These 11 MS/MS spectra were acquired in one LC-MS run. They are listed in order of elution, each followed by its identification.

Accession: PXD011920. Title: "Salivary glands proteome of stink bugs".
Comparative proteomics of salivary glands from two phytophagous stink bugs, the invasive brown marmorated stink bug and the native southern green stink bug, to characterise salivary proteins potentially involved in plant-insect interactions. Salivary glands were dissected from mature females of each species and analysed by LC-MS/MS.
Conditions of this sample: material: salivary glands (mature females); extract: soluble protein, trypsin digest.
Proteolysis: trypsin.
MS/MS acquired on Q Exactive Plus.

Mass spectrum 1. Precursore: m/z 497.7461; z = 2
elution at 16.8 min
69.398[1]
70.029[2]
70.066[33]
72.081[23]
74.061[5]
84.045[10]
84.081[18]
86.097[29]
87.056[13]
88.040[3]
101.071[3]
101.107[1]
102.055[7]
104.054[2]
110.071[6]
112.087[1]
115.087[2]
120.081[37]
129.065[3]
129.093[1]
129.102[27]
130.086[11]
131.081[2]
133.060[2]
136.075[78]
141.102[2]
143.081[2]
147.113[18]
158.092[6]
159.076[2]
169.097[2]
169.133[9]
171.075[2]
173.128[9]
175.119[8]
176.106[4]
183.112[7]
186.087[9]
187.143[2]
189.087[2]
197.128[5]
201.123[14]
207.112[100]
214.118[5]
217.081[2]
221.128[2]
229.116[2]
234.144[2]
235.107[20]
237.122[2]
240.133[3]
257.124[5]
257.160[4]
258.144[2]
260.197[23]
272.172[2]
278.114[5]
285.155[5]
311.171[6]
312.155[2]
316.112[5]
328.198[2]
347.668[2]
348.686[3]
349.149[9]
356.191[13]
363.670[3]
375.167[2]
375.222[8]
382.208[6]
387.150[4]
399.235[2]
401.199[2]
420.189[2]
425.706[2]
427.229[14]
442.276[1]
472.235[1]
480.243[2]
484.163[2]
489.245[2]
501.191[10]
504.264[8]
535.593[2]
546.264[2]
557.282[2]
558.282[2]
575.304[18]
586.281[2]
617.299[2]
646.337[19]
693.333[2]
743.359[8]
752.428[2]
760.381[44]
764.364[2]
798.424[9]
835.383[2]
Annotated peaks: 147.113 is y1 +K; 260.197 is y2 +I; 375.222 is y3 +D; 504.264 is y4 +E; 575.304 is y5 +A; 646.337 is y6 +A; 760.381 is y7 +N; 235.107 is b2 +AY; 349.149 is b3 +N; 420.189 is b4 +A; 129.102 is y1-H2O; 130.086 is y1-NH3; 558.282 is y5-NH3; 743.359 is y7-NH3; 207.112 is a2; 115.087 is internal AA-CO; 143.081 is internal AA; 158.092 is internal NA-CO; 186.087 is internal NA; 201.123 is internal DI-CO; 229.116 is internal DI; 257.124 is internal NAA; 278.114 is internal YN; 316.112 is internal AED; 387.150 is internal AAED; 84.045 is E-H2O immonium; 84.081 is K-NH3 immonium; 86.097 is L/I immonium; 87.056 is N immonium; 88.040 is D immonium; 101.107 is K immonium; 102.055 is E immonium; 136.075 is Y immonium
Likeliest peptide: AYNAAEDIK [confident, 99%]
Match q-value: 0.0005

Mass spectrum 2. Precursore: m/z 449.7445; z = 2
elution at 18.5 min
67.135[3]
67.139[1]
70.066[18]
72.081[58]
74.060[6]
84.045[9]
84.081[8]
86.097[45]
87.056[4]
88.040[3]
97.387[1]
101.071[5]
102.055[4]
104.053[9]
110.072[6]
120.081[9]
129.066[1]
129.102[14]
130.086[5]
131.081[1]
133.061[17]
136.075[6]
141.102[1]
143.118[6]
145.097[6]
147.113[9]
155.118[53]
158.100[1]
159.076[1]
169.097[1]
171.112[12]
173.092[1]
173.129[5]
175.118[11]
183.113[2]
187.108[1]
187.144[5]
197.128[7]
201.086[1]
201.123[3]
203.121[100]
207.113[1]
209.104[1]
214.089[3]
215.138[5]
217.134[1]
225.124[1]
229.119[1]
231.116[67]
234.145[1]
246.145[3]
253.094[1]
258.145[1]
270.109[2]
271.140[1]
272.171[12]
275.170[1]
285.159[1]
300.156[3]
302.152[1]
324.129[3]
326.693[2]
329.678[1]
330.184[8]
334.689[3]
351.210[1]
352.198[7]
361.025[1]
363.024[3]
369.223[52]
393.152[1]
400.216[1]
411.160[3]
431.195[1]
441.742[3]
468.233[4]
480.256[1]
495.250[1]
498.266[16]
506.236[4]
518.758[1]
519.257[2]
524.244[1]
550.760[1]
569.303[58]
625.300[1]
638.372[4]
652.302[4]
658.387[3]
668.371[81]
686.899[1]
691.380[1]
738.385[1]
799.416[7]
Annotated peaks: 175.118 is y1 +R; 272.171 is y2 +P; 369.223 is y3 +P; 498.266 is y4 +E; 569.303 is y5 +A; 668.371 is y6 +V; 334.689 is y6^2+; 799.416 is y7 +M; 231.116 is b2 +VM; 330.184 is b3 +V; 352.198 is y3-NH3; 480.256 is y4-H2O; 203.121 is a2; 143.118 is internal VA-CO; 171.112 is internal VA; 173.092 is internal AE-CO; 201.086 is internal AE; 300.156 is internal VAE; 302.152 is internal MVA; 431.195 is internal MVAE; 70.066 is P immonium; 72.081 is V immonium; 84.045 is E-H2O immonium; 102.055 is E immonium; 104.053 is M immonium
Likeliest peptide: VMVAEPPR [confident, 99%]
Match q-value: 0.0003

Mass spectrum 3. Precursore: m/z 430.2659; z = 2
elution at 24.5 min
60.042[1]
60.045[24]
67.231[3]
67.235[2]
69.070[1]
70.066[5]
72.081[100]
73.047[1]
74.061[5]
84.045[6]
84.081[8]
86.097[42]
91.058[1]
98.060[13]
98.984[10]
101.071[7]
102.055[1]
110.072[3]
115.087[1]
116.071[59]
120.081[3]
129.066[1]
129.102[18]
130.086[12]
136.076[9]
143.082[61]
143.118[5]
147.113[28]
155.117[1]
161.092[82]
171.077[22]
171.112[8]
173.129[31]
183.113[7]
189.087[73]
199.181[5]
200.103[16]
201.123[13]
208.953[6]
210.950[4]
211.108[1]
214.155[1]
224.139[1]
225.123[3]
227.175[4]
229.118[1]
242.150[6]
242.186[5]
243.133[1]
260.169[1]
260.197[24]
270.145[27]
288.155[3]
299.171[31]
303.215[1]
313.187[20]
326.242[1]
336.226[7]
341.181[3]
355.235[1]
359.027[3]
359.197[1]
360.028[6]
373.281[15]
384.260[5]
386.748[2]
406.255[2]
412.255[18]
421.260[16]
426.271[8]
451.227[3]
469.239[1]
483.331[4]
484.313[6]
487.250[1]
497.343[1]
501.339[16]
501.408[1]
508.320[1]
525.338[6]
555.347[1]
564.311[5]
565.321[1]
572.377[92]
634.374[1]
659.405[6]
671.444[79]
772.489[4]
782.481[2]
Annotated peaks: 147.113 is y1 +K; 260.197 is y2 +L; 373.281 is y3 +I; 501.339 is y4 +Q; 572.377 is y5 +A; 671.444 is y6 +V; 336.226 is y6^2+; 772.489 is y7 +T; 386.748 is y7^2+; 189.087 is b2 +ST; 288.155 is b3 +V; 487.250 is b5 +AQ; 129.102 is y1-H2O; 130.086 is y1-NH3; 242.186 is y2-H2O; 483.331 is y4-H2O; 484.313 is y4-NH3; 555.347 is y5-NH3; 171.077 is b2-H2O; 270.145 is b3-H2O; 341.181 is b4-H2O; 469.239 is b5-H2O; 60.045 is a1; 161.092 is a2; 421.260 is parent-H2O^2+; 143.118 is internal VA-CO; 171.112 is internal VA; 173.129 is internal TV-CO; 183.113 is internal TV-H2O; 199.181 is internal IL-CO; 200.103 is internal AQ; 201.123 is internal TV; 214.155 is internal QI-CO; 227.175 is internal IL; 242.150 is internal QI; 299.171 is internal VAQ; 313.187 is internal AQI; 355.235 is internal QIL; 412.255 is internal VAQI; 426.271 is internal AQIL; 72.081 is V immonium; 74.061 is T immonium; 84.045 is Q-NH3 immonium; 84.081 is K-NH3 immonium; 86.097 is L/I immonium; 101.071 is Q immonium
Likeliest peptide: STVAQILK [confident, 99%]
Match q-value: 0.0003

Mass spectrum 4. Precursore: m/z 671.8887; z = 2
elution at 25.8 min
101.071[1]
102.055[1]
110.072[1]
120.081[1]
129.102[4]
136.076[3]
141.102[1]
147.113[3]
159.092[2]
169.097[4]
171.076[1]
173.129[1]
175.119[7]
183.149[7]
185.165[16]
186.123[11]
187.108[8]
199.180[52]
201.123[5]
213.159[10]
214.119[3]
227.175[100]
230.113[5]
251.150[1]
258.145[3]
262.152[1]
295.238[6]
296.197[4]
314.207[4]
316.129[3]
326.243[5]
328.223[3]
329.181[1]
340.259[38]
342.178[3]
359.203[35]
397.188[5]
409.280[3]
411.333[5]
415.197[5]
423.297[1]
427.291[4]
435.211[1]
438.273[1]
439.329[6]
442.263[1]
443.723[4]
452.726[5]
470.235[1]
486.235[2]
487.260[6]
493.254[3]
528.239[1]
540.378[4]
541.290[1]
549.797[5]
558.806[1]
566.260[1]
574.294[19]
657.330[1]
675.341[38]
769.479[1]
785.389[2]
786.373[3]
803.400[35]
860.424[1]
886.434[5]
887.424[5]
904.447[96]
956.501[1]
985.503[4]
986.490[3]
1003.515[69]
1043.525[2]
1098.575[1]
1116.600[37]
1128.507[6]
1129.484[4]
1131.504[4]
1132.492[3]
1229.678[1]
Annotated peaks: 175.119 is y1 +R; 262.152 is y2 +S; 359.203 is y3 +P; 487.260 is y4 +Q; 574.294 is y5 +S; 675.341 is y6 +T; 803.400 is y7 +Q; 904.447 is y8 +T; 452.726 is y8^2+; 1003.515 is y9 +V; 1116.600 is y10 +I; 558.806 is y10^2+; 1229.678 is y11 +L; 227.175 is b2 +LL; 340.259 is b3 +I; 439.329 is b4 +V; 540.378 is b5 +T; 769.479 is b7 +QT; 342.178 is y3-NH3; 470.235 is y4-NH3; 657.330 is y6-H2O; 785.389 is y7-H2O; 786.373 is y7-NH3; 886.434 is y8-H2O; 887.424 is y8-NH3; 443.723 is y8-H2O^2+; 985.503 is y9-H2O; 986.490 is y9-NH3; 493.254 is y9-H2O^2+; 549.797 is y10-H2O^2+; 199.180 is a2; 411.333 is a4; 173.129 is internal VT-CO; 185.165 is internal IV-CO; 201.123 is internal VT; 213.159 is internal IV; 230.113 is internal TQ; 296.197 is internal IVT-H2O; 314.207 is internal IVT; 326.243 is internal LIV; 329.181 is internal VTQ; 427.291 is internal LIVT; 442.263 is internal IVTQ; 101.071 is Q immonium
Likeliest peptide: LLIVTQTSQPSR [confident, 99%]
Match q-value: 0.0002

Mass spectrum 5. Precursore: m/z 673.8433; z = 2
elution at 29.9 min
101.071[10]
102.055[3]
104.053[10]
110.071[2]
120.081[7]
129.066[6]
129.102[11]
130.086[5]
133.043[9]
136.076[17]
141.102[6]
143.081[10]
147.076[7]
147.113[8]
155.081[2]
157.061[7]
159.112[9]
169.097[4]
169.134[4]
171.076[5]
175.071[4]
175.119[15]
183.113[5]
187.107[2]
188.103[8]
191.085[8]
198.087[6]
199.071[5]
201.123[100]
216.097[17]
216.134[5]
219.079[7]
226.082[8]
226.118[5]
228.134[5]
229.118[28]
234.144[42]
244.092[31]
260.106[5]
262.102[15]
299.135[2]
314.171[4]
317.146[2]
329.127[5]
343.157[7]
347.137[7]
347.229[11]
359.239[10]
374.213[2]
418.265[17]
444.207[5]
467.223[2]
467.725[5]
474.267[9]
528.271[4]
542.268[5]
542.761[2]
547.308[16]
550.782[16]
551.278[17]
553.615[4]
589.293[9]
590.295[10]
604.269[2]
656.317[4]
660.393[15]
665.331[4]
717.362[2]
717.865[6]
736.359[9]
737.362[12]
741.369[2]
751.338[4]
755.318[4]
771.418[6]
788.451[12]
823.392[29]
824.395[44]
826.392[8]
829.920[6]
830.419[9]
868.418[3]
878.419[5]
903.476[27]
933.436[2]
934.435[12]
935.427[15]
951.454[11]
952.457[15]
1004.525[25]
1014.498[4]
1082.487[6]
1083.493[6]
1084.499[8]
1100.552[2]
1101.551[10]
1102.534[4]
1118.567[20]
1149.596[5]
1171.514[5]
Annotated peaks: 147.113 is y1 +K; 234.144 is y2 +S; 347.229 is y3 +I; 418.265 is y4 +A; 547.308 is y5 +E; 660.393 is y6 +L; 788.451 is y7 +Q; 903.476 is y8 +D; 1004.525 is y9 +T; 1118.567 is y10 +N; 229.118 is b2 +DL; 343.157 is b3 +N; 444.207 is b4 +T; 129.102 is y1-H2O; 130.086 is y1-NH3; 216.134 is y2-H2O; 771.418 is y7-NH3; 1100.552 is y10-H2O; 1101.551 is y10-NH3; 550.782 is y10-H2O^2+; 551.278 is y10-NH3^2+; 201.123 is a2; 665.331 is parent-NH3^2+; 314.171 is internal LEA; 101.071 is Q immonium; 102.055 is E immonium
Likeliest peptide: DLNTDQLEAISK [confident, 99%]
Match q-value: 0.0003
Likely co-fragmented peptide: SSSMQSFDDALR, 2+, precursor 672.30. Ions: 175.071 is b2; 175.119 is y1; 262.102 is b3; 359.239 is y3; 474.267 is y4; 589.293 is y5; 736.359 is y6; 823.392 is y7; 951.454 is y8; 1082.487 is y9

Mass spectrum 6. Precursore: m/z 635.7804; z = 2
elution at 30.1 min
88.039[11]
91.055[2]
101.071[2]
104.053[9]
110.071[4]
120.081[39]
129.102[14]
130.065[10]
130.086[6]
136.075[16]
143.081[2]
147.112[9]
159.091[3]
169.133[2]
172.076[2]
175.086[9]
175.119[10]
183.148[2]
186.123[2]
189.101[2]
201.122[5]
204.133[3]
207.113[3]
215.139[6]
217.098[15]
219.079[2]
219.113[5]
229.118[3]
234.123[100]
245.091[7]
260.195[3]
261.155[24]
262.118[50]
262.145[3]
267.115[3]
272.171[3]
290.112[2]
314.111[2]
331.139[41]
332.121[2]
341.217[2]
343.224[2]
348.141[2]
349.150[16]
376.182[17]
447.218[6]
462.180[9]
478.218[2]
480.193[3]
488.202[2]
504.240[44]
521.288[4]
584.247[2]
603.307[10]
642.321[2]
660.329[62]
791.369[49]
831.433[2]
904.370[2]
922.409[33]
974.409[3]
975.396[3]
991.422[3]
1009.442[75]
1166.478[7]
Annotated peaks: 147.112 is y1 +K; 204.133 is y2 +G; 261.155 is y3 +G; 376.182 is y4 +D; 447.218 is y5 +A; 504.240 is y6 +G; 603.307 is y7 +V; 660.329 is y8 +G; 791.369 is y9 +M; 922.409 is y10 +M; 1009.442 is y11 +S; 262.118 is b2 +NF; 349.150 is b3 +S; 480.193 is b4 +M; 129.102 is y1-H2O; 130.086 is y1-NH3; 186.123 is y2-H2O; 642.321 is y8-H2O; 991.422 is y11-H2O; 245.091 is b2-NH3; 331.139 is b3-H2O; 332.121 is b3-NH3; 462.180 is b4-H2O; 234.123 is a2; 219.079 is internal SM; 88.039 is D immonium; 104.053 is M immonium; 120.081 is F immonium
Likeliest peptide: NFSMMGVGADGGK [confident, 99%]
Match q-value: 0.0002

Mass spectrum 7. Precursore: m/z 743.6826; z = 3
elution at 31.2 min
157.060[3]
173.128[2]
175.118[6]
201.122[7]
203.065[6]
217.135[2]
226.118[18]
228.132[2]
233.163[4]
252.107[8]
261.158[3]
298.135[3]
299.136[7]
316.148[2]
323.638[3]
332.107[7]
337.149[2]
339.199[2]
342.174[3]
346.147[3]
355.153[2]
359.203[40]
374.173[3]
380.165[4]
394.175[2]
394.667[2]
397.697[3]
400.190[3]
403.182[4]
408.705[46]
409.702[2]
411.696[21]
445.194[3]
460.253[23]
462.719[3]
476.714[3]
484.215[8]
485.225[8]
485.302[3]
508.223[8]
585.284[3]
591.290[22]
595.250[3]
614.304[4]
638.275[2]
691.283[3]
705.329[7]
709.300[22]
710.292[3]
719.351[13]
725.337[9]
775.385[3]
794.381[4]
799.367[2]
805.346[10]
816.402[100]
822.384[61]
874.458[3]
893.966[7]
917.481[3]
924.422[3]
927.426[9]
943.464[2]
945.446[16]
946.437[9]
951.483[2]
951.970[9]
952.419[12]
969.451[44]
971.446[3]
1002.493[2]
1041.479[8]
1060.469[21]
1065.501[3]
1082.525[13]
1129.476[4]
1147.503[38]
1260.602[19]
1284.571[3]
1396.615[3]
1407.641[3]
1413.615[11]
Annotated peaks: 175.118 is y1 +R; 359.203 is y3 +PS; 460.253 is y4 +T; 591.290 is y5 +M; 719.351 is y6 +Q; 816.402 is y7 +P; 408.705 is y7^2+; 945.446 is y8 +E; 1060.469 is y9 +D; 1147.503 is y10 +S; 1260.602 is y11 +L; 1407.641 is y12 +F; 252.107 is b2 +NH; 380.165 is b3 +Q; 508.223 is b4 +Q; 595.250 is b5 +S; 298.135 is b5^2+; 709.300 is b6 +N; 355.153 is b6^2+; 822.384 is b7 +L; 411.696 is b7^2+; 969.451 is b8 +F; 485.225 is b8^2+; 1082.525 is b9 +L; 585.284 is b10^2+ +S; 1284.571 is b11 +D; 1413.615 is b12 +E; 342.174 is y3-NH3; 799.367 is y7-NH3; 400.190 is y7-NH3^2+; 927.426 is y8-H2O; 1129.476 is y10-H2O; 691.283 is b6-H2O; 346.147 is b6-H2O^2+; 805.346 is b7-NH3; 403.182 is b7-NH3^2+; 952.419 is b8-NH3; 476.714 is b8-NH3^2+; 1065.501 is b9-NH3; 1396.615 is b12-NH3; 173.128 is internal LS-CO; 201.122 is internal LS; 203.065 is internal SD; 226.118 is internal PQ; 228.132 is internal NL; 233.163 is internal LF-CO; 261.158 is internal LF; 316.148 is internal LSD; 332.107 is internal SDE; 445.194 is internal LSDE
Likeliest peptide: NHQQSNLFLSDEPQMTPSR [confident, 99%]
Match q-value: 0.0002

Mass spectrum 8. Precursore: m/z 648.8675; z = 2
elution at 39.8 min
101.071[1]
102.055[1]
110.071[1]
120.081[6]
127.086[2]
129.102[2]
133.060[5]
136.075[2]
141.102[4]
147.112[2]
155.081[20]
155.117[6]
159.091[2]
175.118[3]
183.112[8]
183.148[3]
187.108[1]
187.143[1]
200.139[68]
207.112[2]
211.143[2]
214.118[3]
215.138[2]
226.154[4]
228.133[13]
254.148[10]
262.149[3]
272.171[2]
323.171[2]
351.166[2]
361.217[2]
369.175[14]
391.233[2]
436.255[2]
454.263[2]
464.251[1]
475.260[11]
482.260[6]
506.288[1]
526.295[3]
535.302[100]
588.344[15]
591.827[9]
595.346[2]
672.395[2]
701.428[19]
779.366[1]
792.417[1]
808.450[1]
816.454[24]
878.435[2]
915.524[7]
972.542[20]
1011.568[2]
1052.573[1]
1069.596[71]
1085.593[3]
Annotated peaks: 175.118 is y1 +R; 262.149 is y2 +S; 361.217 is y3 +V; 475.260 is y4 +N; 588.344 is y5 +I; 701.428 is y6 +L; 816.454 is y7 +D; 915.524 is y8 +V; 972.542 is y9 +G; 1069.596 is y10 +P; 535.302 is y10^2+; 228.133 is b2 +NI; 1052.573 is y10-NH3; 526.295 is y10-H2O^2+; 464.251 is b5-NH3; 200.139 is a2; 127.086 is internal PG-CO; 155.081 is internal PG; 183.148 is internal IP-CO; 187.108 is internal VS; 211.143 is internal IP; 214.118 is internal NV; 254.148 is internal PGV; 369.175 is internal PGVD; 482.260 is internal PGVDL; 595.346 is internal PGVDLI
Likeliest peptide: NIPGVDLINVSR [confident, 99%]
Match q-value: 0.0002

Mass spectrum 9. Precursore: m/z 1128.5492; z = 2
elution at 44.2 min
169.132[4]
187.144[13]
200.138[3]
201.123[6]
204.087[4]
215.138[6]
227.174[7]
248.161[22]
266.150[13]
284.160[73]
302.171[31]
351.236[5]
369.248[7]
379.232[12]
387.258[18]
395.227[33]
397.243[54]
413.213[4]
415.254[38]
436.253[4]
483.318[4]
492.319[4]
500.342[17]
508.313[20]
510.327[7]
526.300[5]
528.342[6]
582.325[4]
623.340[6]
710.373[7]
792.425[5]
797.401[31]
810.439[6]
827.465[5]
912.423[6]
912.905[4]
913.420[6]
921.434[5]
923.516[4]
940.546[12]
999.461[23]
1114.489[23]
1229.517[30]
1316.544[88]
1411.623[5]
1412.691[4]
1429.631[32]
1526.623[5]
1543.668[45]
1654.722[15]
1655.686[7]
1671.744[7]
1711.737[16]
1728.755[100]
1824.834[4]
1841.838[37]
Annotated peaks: 248.161 is y2 +TK; 395.227 is y3 +F; 508.313 is y4 +L; 623.340 is y5 +D; 710.373 is y6 +S; 797.401 is y7 +S; 912.423 is y8 +D; 999.461 is y9 +S; 1114.489 is y10 +D; 1229.517 is y11 +D; 1316.544 is y12 +S; 1429.631 is y13 +L; 1543.668 is y14 +N; 1671.744 is y15 +Q; 1728.755 is y16 +G; 1841.838 is y17 +L; 921.434 is y17^2+; 201.123 is b2 +LS; 302.171 is b3 +T; 415.254 is b4 +I; 528.342 is b5 +L; 827.465 is b8 +GQN; 940.546 is b9 +L; 1411.623 is y13-H2O; 1654.722 is y15-NH3; 1711.737 is y16-NH3; 1824.834 is y17-NH3; 912.905 is y17-NH3^2+; 284.160 is b3-H2O; 397.243 is b4-H2O; 510.327 is b5-H2O; 810.439 is b8-NH3; 923.516 is b9-NH3; 387.258 is a4; 500.342 is a5; 187.144 is internal TI-CO; 215.138 is internal TI; 227.174 is internal IL; 413.213 is internal LGQN; 913.420 is y8 M+1
Likeliest peptide: LSTILGQNLSDDSDSSDLFTK [confident, 99%]
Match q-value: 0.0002

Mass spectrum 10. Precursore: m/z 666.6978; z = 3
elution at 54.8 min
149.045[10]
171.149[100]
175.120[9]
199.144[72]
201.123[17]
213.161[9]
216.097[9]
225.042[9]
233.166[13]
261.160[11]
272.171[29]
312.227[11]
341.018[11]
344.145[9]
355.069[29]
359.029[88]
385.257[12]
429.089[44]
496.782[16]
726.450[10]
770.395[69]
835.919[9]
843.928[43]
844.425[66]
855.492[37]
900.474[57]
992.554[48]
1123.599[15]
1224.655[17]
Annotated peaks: 175.120 is y1 +R; 272.171 is y2 +P; 385.257 is y3 +L; 726.450 is y6 +LEV; 855.492 is y7 +E; 992.554 is y8 +H; 496.782 is y8^2+; 1123.599 is y9 +M; 1224.655 is y10 +T; 770.395 is y13^2+ +SDL; 843.928 is y14^2+ +F; 900.474 is y15^2+ +L; 199.144 is b2 +VV; 312.227 is b3 +L; 171.149 is a2; 213.161 is internal VL; 233.166 is internal LF-CO; 261.160 is internal LF; 844.425 is y14^2+ M+1
Likeliest peptide: VVLFSDLTMHELEVLPR [confident, 99%]
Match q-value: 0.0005

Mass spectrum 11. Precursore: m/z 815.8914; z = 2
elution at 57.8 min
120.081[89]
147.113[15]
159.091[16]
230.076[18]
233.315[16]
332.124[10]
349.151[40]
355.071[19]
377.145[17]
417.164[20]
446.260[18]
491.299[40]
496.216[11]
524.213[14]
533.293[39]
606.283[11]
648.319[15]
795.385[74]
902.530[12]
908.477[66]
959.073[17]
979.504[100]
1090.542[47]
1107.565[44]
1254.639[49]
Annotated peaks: 147.113 is y1 +K; 446.260 is y4 +GLE; 533.293 is y5 +S; 648.319 is y6 +D; 795.385 is y7 +F; 908.477 is y8 +I; 979.504 is y9 +A; 1107.565 is y10 +Q; 1254.639 is y11 +F; 230.076 is b3 +GGD; 377.145 is b4 +F; 524.213 is b5 +F; 1090.542 is y10-NH3; 349.151 is a4; 496.216 is a5; 120.081 is F immonium
Likeliest peptide: GGDFFQAIFDSGLEK [confident, 99%]
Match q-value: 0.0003